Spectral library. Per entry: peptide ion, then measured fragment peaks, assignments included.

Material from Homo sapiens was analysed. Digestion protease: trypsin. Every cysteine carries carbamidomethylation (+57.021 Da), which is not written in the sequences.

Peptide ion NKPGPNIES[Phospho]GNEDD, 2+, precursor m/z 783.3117
209.09 138, 243.15 225 b2, 282.65 125, 374.12 134, 397.22 103 b4,
412.05 174, 465.75 151, 469.24 118, 488.75 135 b10-H3PO4^2, 496.28 106,
511.30 108, 521.11 121, 532.71 122, 549.18 192 y5, 549.21 103,
586.26 126, 587.78 168, 608.31 237 b6, 610.30 132, 610.79 237,
613.25 152, 617.23 190, 622.80 163, 633.18 135, 638.82 229,
643.75 129, 656.27 118, 659.28 485 b12^2, 659.29 117, 672.19 226,
686.30 155, 687.31 110, 711.73 168, 716.79 131 b13^2, 716.81 260,
717.29 420 y13-H2O^2, 722.42 114, 724.78 105, 725.29 103, 725.32 149,
725.82 230, 733.37 154, 733.80 131, 734.28 117, 734.30 138,
734.32 999 parent-H3PO4^2, 734.81 227, 734.85 117, 735.36 173, 751.82 126,
753.27 144, 757.28 154, 767.30 130, 768.28 101, 774.80 726 parent-NH3^2,
775.34 125, 820.40 147, 836.44 108, 845.23 270, 846.22 131,
900.35 116, 920.46 161, 1225.48 255 y12-H3PO4, 1226.51 126
Estimated probability: 0.99